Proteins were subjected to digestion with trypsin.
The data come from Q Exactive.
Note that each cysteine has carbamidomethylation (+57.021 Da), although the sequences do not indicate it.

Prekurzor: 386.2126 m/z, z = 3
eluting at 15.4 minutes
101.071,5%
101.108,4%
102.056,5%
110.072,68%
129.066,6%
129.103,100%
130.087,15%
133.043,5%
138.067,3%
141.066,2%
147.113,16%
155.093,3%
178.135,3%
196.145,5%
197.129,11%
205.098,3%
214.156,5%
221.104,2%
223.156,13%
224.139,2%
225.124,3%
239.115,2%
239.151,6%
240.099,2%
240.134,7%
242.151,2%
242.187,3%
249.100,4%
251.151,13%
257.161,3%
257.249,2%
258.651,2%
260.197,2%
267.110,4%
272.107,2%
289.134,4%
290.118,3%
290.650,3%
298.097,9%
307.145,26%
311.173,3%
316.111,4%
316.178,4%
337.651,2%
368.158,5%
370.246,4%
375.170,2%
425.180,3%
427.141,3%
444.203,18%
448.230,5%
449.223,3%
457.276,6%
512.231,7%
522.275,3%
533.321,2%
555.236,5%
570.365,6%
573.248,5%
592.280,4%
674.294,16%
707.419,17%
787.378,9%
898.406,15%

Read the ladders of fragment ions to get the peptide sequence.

A neutral mass of 1155.616 Da follows from the precursor at m/z 386.2126 with charge 3+.

For the y series, read from the C-terminus and start from water plus a proton (19.018):
y1 147.113: +128.095 = K
y2 307.145: +160.032 = C(+57.02)
y3 444.203: +137.058 = H
y4 573.248: +129.045 = E
y5 674.294: +101.046 = T
y6 787.378: +113.084 = L/I
Delta (MH+ - last y): 369.25 = a stretch of undetermined residues

Series: b; read from: N-terminus; start: a proton (1.007):
b2 242.187: +241.180 = a gap, perhaps K + L/I
b3 370.246: +128.059 = Q

These steps get as far as [241.180 Da]QLTEHCK, leaving the gaps open. Each L may be isoleucine.

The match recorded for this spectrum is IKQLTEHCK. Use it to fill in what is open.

Gap 241.180 -> IK (241.179)
Its calculated mass is 1155.607 Da, and the precursor gives 1155.616.

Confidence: confident
Ion assignments: y1 +K at 147.113, y2 +C at 307.145, y3 +H at 444.203, y4 +E at 573.248, y5 +T at 674.294, y5^2+ at 337.651, y6 +L at 787.378, y8^2+ +KQ at 522.275, b2 +IK at 242.187, b3 +Q at 370.246, y1-H2O at 129.103, y1-NH3 at 130.087, y2-H2O at 289.134, y2-NH3 at 290.118, y4-H2O at 555.236, y7-NH3 at 898.406, y7-H2O^2+ at 449.223, internal TEH at 368.158, internal EHC at 427.141, imm(Q) at 101.071, imm(K) at 101.108, imm(E) at 102.056, imm(H) at 110.072, imm(C(cam)) at 133.043